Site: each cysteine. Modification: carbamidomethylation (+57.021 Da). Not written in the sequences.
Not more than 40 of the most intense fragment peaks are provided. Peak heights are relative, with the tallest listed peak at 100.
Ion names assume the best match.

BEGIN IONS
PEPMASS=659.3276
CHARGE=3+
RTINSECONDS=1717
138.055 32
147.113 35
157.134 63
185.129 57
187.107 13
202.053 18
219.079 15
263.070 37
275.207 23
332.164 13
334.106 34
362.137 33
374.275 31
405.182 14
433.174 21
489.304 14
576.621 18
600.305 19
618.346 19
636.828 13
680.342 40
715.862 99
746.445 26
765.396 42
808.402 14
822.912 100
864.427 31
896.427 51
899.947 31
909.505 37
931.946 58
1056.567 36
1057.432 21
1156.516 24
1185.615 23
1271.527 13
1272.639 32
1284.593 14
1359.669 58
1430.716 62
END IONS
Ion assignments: y1 at 147.113, a2 at 157.134, b2 at 185.129, int AM[Oxidation] at 219.079, int M[Oxidation]D at 263.070, y2 at 275.207, b3 at 332.164, int AM[Oxidation]D at 334.106, int M[Oxidation]DV at 362.137, y3 at 374.275, int AM[Oxidation]DV at 433.174, y4 at 489.304, y5 at 618.346, y10(2+) at 636.828, y11(2+) at 680.342, y12(2+) at 715.862, y6 at 746.445, y13(2+) at 765.396, y14(2+) at 822.912, y15-CH4SO(2+) at 864.427, y15(2+) at 896.427, y16-CH4SO(2+) at 899.947, y7 at 909.505, y16(2+) at 931.946, y8 at 1056.567, y9 at 1185.615, y10 at 1272.639, y11 at 1359.669, y12 at 1430.716
Ranked matches:
* IAM[Oxidation]DVASSEFYKEDVKK | 99%
PTMs: oxidation on M3
Formula: C87H138N20O30S
Backbone bonds with an ion: 16 of 16
Species: Sordaria macrospora
Precursor neutral mass: 1974.961 Da

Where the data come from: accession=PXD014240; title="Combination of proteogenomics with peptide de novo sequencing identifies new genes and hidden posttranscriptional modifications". The sample material stems from Sordaria macrospora. Sample conditions: strain: R19027 (wild type); genotype: wild type; genome: PRJNA391581; material: mycelium; time: 7 days; medium: BMM liquid medium; method: trypsin digestion, pH 8. Digestion was done with trypsin.